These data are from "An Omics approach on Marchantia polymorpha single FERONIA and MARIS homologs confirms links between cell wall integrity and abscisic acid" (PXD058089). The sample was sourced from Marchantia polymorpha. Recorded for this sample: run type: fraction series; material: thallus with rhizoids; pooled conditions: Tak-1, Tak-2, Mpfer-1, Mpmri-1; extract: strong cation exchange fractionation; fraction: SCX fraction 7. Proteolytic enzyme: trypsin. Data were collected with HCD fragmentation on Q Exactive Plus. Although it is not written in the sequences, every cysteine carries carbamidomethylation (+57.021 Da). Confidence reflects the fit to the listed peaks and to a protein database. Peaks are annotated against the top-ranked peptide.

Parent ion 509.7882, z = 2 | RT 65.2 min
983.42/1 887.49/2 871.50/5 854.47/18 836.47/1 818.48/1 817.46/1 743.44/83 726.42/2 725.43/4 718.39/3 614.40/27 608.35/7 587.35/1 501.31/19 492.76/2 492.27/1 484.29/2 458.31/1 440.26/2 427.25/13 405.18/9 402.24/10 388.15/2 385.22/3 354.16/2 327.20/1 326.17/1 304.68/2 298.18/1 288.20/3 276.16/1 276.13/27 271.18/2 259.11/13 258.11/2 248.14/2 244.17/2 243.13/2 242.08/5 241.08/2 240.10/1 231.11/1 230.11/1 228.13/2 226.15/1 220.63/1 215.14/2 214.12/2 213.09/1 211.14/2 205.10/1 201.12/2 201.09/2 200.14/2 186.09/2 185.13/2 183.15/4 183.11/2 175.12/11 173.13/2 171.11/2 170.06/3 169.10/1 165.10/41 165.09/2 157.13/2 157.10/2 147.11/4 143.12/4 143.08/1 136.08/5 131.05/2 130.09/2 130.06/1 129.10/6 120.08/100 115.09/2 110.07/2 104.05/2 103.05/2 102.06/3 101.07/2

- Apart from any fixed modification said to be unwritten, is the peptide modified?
  The answer is no.

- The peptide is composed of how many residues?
  It has 8 residues.

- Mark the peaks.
  175.12,y1 +R
288.20,y2 +L
402.24,y3 +N
501.31,y4 +V
614.40,y5 +I
743.44,y6 +E
871.50,y7 +Q
276.13,b2 +FQ
405.18,b3 +E
271.18,y2-17
385.22,y3-17
484.29,y4-17
725.43,y6-18
726.42,y6-17
854.47,y7-17
427.25,y7-18^2
259.11,b2-17
388.15,b3-17
248.14,a2
200.14,internal-NL-28
214.12,internal-VN
215.14,internal-EI-28
228.13,internal-NL
230.11,internal-QE-28
240.10,internal-QE-18
243.13,internal-EI
258.11,internal-QE
327.20,internal-IVN
101.07,immonium Q
102.06,immonium E
120.08,immonium F

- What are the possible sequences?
  FQEIVNLR
Reliability: 0.99